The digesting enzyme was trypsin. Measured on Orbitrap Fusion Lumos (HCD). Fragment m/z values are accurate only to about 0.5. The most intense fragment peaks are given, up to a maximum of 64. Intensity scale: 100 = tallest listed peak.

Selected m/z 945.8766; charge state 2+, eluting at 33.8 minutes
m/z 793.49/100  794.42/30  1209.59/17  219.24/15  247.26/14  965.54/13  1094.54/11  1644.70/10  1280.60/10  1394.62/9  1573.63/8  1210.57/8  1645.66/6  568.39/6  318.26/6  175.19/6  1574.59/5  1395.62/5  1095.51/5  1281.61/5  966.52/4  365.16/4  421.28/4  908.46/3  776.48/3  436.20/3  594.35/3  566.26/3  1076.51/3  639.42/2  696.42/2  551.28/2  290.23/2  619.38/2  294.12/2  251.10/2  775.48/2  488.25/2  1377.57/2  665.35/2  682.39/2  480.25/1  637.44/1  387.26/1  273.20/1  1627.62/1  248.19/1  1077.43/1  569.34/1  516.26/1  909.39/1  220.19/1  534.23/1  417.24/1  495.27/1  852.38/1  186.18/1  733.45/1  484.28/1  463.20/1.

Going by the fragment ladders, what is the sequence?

The precursor, m/z 945.8766 with charge state 2+, has neutral mass 1889.739 Da.

Stepping through the y ions from the C-terminus, beginning from water plus a proton (19.018):
y1 175.19: +156.17 = R
y2 290.23: +115.04 = D
y3 421.28: +131.05 = M
y4 568.39: +147.11 = F
y5 639.42: +71.03 = A
y6 696.42: +57.00 = G
y7 793.49: +97.07 = P
y9 965.54: +172.05 = possibly A + T, or D + G
y10 1094.54: +129.00 = E
y11 1209.59: +115.05 = D
y12 1280.60: +71.01 = A
y13 1394.62: +114.02 = N
Interval from the last y ion to the full peptide (MH+): 496.13 = a gap of unknown composition

Combined: <gap 496.13>NADE<gap 172.05>PGAFMDR. These steps give only the mass of each gap.

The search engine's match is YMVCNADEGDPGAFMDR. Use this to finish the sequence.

- YMVC: calculated 496.181, observed 496.13
- GD: calculated 172.048, observed 172.05
Total: 1889.738 Da calculated, 1889.739 Da from the precursor.

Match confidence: very strong
Explained peaks: 175.19 [y1], 290.23 [y2], 421.28 [y3], 551.28 [y4-NH3], 568.39 [y4], 569.34 [y4 isotope], 594.35 [b5-NH3], 639.42 [y5], 665.35 [b6-NH3], 682.39 [b6], 696.42 [y6], 776.48 [y7-NH3], 793.49 [y7], 794.42 [y7 isotope], 965.54 [y9], 1076.51 [y10-H2O], 1094.54 [y10], 1095.51 [y10 isotope], 1209.59 [y11], 1210.57 [y11 isotope], 1280.60 [y12], 1281.61 [y12 isotope], 1394.62 [y13], 1395.62 [y13 isotope], 1573.63 [a15]